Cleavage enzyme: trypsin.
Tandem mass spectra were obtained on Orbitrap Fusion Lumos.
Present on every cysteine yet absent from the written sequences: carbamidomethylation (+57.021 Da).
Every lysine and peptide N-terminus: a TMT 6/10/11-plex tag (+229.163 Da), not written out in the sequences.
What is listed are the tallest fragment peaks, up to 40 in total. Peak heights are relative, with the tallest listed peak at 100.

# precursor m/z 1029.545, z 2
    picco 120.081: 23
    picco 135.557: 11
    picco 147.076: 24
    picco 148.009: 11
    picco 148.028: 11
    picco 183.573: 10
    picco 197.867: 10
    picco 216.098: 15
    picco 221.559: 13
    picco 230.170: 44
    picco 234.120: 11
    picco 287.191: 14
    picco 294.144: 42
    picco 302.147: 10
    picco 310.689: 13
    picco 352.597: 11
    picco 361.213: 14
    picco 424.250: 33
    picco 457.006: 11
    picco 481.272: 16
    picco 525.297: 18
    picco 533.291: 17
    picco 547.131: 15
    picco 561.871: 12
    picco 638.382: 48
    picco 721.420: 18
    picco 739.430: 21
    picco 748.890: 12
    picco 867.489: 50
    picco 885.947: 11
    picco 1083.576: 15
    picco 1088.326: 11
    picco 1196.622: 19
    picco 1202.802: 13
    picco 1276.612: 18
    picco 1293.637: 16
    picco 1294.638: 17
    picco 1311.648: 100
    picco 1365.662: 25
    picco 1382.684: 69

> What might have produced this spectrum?
GHTLTQSQNDALVAVFQ
Confidence: 99%

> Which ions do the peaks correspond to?
- 120.081: F immonium
- 147.076: y1
- 216.098: internal QS
- 230.170: cleaved tag
- 287.191: b1
- 294.144: y2
- 424.250: b2
- 525.297: b3
- 638.382: b4
- 721.420: b5-H2O
- 739.430: b5
- 867.489: b6
- 1196.622: b9
- 1293.637: b10-H2O
- 1294.638: b10-H2O M+1
- 1311.648: b10
- 1365.662: b11-NH3
- 1382.684: b11

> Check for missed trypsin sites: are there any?
No missed cleavages.